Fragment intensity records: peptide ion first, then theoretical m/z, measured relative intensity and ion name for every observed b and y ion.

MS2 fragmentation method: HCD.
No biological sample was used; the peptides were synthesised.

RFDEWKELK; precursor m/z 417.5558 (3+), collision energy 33
<pre>
147.113 <0.45> [y1]
260.197 <0.30> [y2]
304.177 <0.10> [b2]
352.211 <0.04> [y5^2]
389.239 <0.17> [y3]
419.204 <1.00> [b3]
431.714 <0.01> [b6^2]
496.235 <0.25> [b7^2]
517.334 <0.39> [y4]
548.246 <0.78> [b4]
552.777 <0.04> [b8^2]
703.414 <0.03> [y5]
734.326 <0.27> [b5]
862.421 <0.09> [b6]
991.463 <0.02> [b7]
</pre>

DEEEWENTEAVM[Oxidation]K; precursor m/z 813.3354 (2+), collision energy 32
<pre>
147.113 <0.13> [y1]
245.077 <1.00> [b2]
294.148 <0.51> [y2]
374.119 <0.54> [b3]
393.217 <0.23> [y3]
464.254 <0.30> [y4]
503.162 <0.32> [b4]
562.258 <0.03> [y9^2]
593.296 <0.12> [y5]
689.241 <0.09> [b5]
694.344 <0.14> [y6]
808.387 <0.37> [y7]
818.284 <0.06> [b6]
937.430 <0.36> [y8]
1123.509 <0.31> [y9]
1252.551 <0.10> [y10]
1381.594 <0.03> [y11]
</pre>

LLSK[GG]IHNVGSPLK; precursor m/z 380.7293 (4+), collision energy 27
<pre>
147.113 <0.63> [y1]
179.128 <0.40> [y3^2]
222.644 <0.04> [y4^2]
227.175 <0.45> [b2]
260.197 <0.34> [y2]
300.689 <0.03> [y6^2]
340.538 <0.03> [b8^3]
357.250 <1.00> [y3]
426.240 <0.35> [y8^2]
431.914 <0.26> [y11^3]
444.282 <0.27> [y4]
460.769 <0.06> [b7^2]
469.609 <0.19> [y12^3]
482.782 <0.45> [y9^2]
501.303 <0.71> [y5]
510.303 <0.04> [b8^2]
600.372 <0.22> [y6]
603.851 <0.18> [y10^2]
647.367 <0.70> [y11^2]
714.414 <0.34> [y7]
851.473 <0.32> [y8]
964.557 <0.13> [y9]
</pre>

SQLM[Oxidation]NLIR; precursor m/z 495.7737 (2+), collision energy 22
<pre>
175.119 <0.15> [y1]
216.098 <0.77> [b2]
288.203 <0.18> [y2]
329.182 <0.16> [b3]
331.686 <0.02> [y5^2]
388.228 <0.23> [y6^2]
401.287 <0.04> [y3]
452.258 <0.07> [y7^2]
476.217 <0.07> [b4]
515.330 <0.21> [y4]
590.260 <0.01> [b5]
662.365 <0.42> [y5]
703.344 <0.06> [b6]
775.449 <1.00> [y6]
816.428 <0.02> [b7]
</pre>

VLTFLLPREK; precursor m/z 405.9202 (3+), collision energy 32
<pre>
213.160 <0.12> [b2]
265.158 <0.04> [y4^2]
276.155 <0.01> [y2]
314.207 <0.01> [b3]
321.700 <0.05> [y5^2]
378.242 <0.03> [y6^2]
432.257 <0.03> [y3]
451.777 <0.07> [y7^2]
502.300 <0.04> [y8^2]
529.309 <1.00> [y4]
642.393 <0.60> [y5]
755.477 <0.77> [y6]
902.546 <0.17> [y7]
1003.594 <0.04> [y8]
</pre>

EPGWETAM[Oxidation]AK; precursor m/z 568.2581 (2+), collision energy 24
<pre>
147.113 <0.05> [y1]
218.150 <0.08> [y2]
227.103 <0.02> [b2]
365.185 <0.08> [y3]
426.700 <0.04> [y7^2]
436.222 <0.19> [y4]
455.210 <0.11> [y8^2]
470.203 <0.02> [b4]
503.737 <0.10> [y9^2]
537.270 <0.65> [y5]
666.313 <1.00> [y6]
852.392 <0.03> [y7]
909.413 <0.16> [y8]
</pre>

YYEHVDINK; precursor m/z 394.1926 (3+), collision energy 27
<pre>
147.113 <0.20> [y1]
261.156 <0.23> [y2]
297.121 <0.03> [b4^2]
327.134 <0.03> [b2]
363.201 <0.85> [y6^2]
374.240 <0.22> [y3]
404.169 <0.03> [b6^2]
427.722 <0.32> [y7^2]
489.267 <0.36> [y4]
509.254 <1.00> [y8^2]
588.335 <0.38> [y5]
593.235 <0.05> [b4]
692.304 <0.02> [b5]
725.394 <0.28> [y6]
807.331 <0.06> [b6]
854.437 <0.04> [y7]
920.415 <0.02> [b7]
</pre>

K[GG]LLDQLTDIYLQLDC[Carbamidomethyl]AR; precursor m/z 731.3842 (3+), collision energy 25
<pre>
175.119 <0.05> [y1]
246.156 <0.05> [y2]
356.229 <0.04> [b2]
381.682 <0.08> [y6^2]
406.187 <0.14> [y3]
413.245 <0.04> [b6^2]
438.224 <0.14> [y7^2]
463.769 <0.03> [b7^2]
469.313 <0.05> [b3]
519.755 <0.11> [y8^2]
521.214 <0.53> [y4]
521.282 <0.25> [b8^2]
576.298 <0.04> [y9^2]
577.824 <0.31> [b9^2]
584.340 <0.04> [b4]
634.298 <0.70> [y5]
659.356 <0.39> [b10^2]
712.399 <0.11> [b5]
715.898 <0.20> [b11^2]
762.356 <1.00> [y6]
779.927 <0.16> [b12^2]
825.483 <0.11> [b6]
836.469 <0.08> [b13^2]
875.440 <0.62> [y7]
926.531 <0.08> [b7]
1038.504 <0.50> [y8]
1041.557 <0.41> [b8]
1151.588 <0.05> [y9]
1154.642 <0.45> [b9]
1266.615 <0.06> [y10]
1317.705 <0.25> [b10]
1367.662 <0.03> [y11]
1430.789 <0.08> [b11]
</pre>

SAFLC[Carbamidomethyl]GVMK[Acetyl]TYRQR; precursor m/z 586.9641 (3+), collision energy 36
<pre>
159.076 <0.09> [b2]
175.119 <0.11> [y1]
303.178 <0.03> [y2]
306.145 <0.12> [b3]
447.251 <0.01> [y6^2]
512.771 <0.07> [y7^2]
562.306 <0.06> [y8^2]
590.816 <0.37> [y9^2]
670.832 <1.00> [y10^2]
723.390 <0.01> [y5]
727.374 <0.57> [y11^2]
800.908 <0.30> [y12^2]
893.495 <0.01> [y6]
1024.536 <0.03> [y7]
</pre>

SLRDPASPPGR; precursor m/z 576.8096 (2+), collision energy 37
<pre>
175.119 <0.27> [y1]
201.123 <0.18> [b2]
232.140 <0.02> [y2]
329.193 <0.05> [y3]
341.188 <0.05> [y7^2]
357.224 <0.12> [b3]
364.190 <0.04> [b7^2]
412.717 <0.03> [b8^2]
426.246 <0.27> [y4]
472.251 <0.53> [b4]
476.752 <0.04> [y9^2]
513.278 <0.10> [y5]
533.294 <0.02> [y10^2]
584.315 <0.04> [y6]
640.341 <0.07> [b6]
681.368 <1.00> [y7]
727.373 <0.24> [b7]
796.395 <0.10> [y8]
978.500 <0.07> [b10]
</pre>

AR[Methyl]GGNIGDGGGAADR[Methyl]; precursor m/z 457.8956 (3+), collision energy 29
<pre>
189.135 <0.27> [y1]
223.622 <0.05> [y4^2]
235.627 <0.02> [b5^2]
242.161 <0.01> [b2]
252.132 <0.06> [y5^2]
280.643 <0.04> [y6^2]
292.169 <0.06> [b6^2]
299.183 <0.01> [b3]
304.162 <0.15> [y2]
309.154 <0.03> [y7^2]
320.680 <0.04> [b7^2]
356.204 <0.03> [b4]
375.199 <0.67> [y3]
378.193 <0.04> [b8^2]
406.704 <0.03> [b9^2]
435.215 <0.03> [b10^2]
446.236 <0.31> [y4]
463.726 <0.02> [b11^2]
470.247 <1.00> [b5]
503.257 <0.60> [y5]
560.279 <0.45> [y6]
583.331 <0.25> [b6]
617.300 <0.62> [y7]
640.353 <0.24> [b7]
732.327 <0.40> [y8]
755.379 <0.26> [b8]
789.349 <0.23> [y9]
812.401 <0.06> [b9]
869.422 <0.04> [b10]
926.444 <0.05> [b11]
</pre>

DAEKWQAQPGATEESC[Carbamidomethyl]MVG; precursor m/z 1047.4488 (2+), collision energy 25
<pre>
306.148 <0.04> [y3]
316.114 <0.04> [b3]
444.209 <0.03> [b4]
466.179 <0.05> [y4]
630.288 <0.04> [b5]
758.347 <0.20> [b6]
814.863 <0.04> [b15^2]
829.384 <0.22> [b7]
894.878 <0.12> [b16^2]
912.344 <0.07> [y8]
957.442 <0.91> [b8]
960.399 <0.13> [b17^2]
1009.933 <0.35> [b18^2]
1137.455 <1.00> [y11]
1182.554 <0.11> [b11]
1265.514 <0.09> [y12]
1283.601 <0.04> [b12]
</pre>

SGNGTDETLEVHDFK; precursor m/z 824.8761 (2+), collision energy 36
<pre>
145.061 <0.26> [b2]
147.113 <0.26> [y1]
259.104 <0.11> [b3]
294.181 <0.63> [y2]
316.125 <0.16> [b4]
409.208 <0.42> [y3]
417.173 <0.03> [b5]
494.759 <0.02> [y8^2]
532.200 <0.03> [b6]
546.267 <1.00> [y4]
645.336 <0.46> [y5]
774.378 <0.32> [y6]
887.462 <0.29> [y7]
988.510 <0.33> [y8]
1004.417 <0.02> [b10]
1117.552 <0.16> [y9]
1232.579 <0.21> [y10]
1333.627 <0.08> [y11]
1355.571 <0.02> [b13]
1390.649 <0.08> [y12]
</pre>